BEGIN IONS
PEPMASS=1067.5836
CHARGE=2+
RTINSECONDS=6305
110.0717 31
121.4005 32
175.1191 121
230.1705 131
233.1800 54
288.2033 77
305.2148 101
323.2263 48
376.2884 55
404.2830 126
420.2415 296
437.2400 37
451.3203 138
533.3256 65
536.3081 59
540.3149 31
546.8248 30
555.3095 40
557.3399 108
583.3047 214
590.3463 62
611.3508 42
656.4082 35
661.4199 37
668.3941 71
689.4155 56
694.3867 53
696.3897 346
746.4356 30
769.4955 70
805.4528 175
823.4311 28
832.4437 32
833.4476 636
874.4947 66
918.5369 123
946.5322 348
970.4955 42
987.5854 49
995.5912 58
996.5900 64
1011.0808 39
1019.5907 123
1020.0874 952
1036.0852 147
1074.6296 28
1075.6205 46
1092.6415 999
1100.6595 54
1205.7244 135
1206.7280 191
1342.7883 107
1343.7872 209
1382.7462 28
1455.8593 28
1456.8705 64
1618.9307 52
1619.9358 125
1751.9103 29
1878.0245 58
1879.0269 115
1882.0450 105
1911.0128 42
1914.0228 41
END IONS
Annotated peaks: whole tag at 305.2148, a1 at 376.2884, b1 at 404.2830, y1 at 451.3203, b2 at 533.3256, b3 at 590.3463, y2 at 611.3508, a4 at 661.4199, b4 at 689.4155, y3-CH4SO at 694.3867, b5 at 746.4356, y4-CH4SO at 823.4311, b6 at 874.4947, y5-CH4SO at 970.4955, b7 at 987.5854, b8 at 1100.6595
Proposed peptides:
- (+304.21)-VEGVGQLLFEM(+15.99)C(+57.02)K(+304.21) (prob. 90%)
Modifications: a TMTpro tag on the N-terminus, oxidation on M11, carbamidomethylation on C12 and a TMTpro tag on K13
Error: +3.1 ppm
Matched intensity: 13%
Bond coverage: 10 of 12
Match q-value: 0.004
From protein: Small subunit processome component 20 homolog (UTP20, O75691)

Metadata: Experimental condition: organism: Homo sapiens; influenza A virus; strain: A549; material: cells; fraction: F14. Protease: trypsin. Method used for fragmentation: HCD.